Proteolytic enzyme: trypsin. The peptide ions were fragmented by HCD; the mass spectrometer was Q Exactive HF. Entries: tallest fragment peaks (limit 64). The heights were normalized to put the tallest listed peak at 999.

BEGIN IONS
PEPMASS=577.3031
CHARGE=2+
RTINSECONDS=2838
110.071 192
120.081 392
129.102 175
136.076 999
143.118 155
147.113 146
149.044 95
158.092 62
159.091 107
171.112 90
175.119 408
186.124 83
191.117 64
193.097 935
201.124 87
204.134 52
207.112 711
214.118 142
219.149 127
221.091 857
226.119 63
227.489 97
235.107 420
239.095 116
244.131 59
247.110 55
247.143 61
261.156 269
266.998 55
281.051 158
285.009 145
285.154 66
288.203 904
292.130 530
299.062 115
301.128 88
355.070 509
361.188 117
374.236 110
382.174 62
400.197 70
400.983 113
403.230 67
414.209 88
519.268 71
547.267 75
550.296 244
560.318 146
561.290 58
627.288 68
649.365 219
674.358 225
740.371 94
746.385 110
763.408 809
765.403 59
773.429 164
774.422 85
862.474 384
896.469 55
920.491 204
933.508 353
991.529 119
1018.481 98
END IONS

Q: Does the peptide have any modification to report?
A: No, none.

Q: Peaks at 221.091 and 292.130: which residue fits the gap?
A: A gap of 71.039 fits alanine (A), residue mass 71.037.

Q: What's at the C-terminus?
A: It is arginine (R).

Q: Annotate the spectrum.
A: 175.119 y1 | 288.203 y2 | 403.230 y3 | 550.296 y4 | 649.365 y5 | 763.408 y6 | 862.474 y7 | 933.508 y8 | 221.091 b2 | 292.130 b3 | 158.092 y1-NH3 | 746.385 y6-NH3 | 193.097 a2 | 143.118 AV-CO internal | 171.112 AV internal | 186.124 VN-CO internal | 207.112 YA-CO internal | 214.118 VN internal | 219.149 VF-CO internal | 235.107 YA internal | 247.143 VF internal | 285.154 AVN internal | 361.188 NVF internal | 120.081 imm. F | 136.076 imm. Y

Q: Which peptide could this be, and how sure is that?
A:
1) GYAVNVFDIR | 0.99

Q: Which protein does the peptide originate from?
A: Sterol-4-alpha-carboxylate 3-dehydrogenase, decarboxylating (NSDHL, Q3ZBE9), residues 44 to 53.

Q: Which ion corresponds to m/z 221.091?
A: The ion b2 accounts for m/z 221.091: the first 2 residues (GY), charge 1+.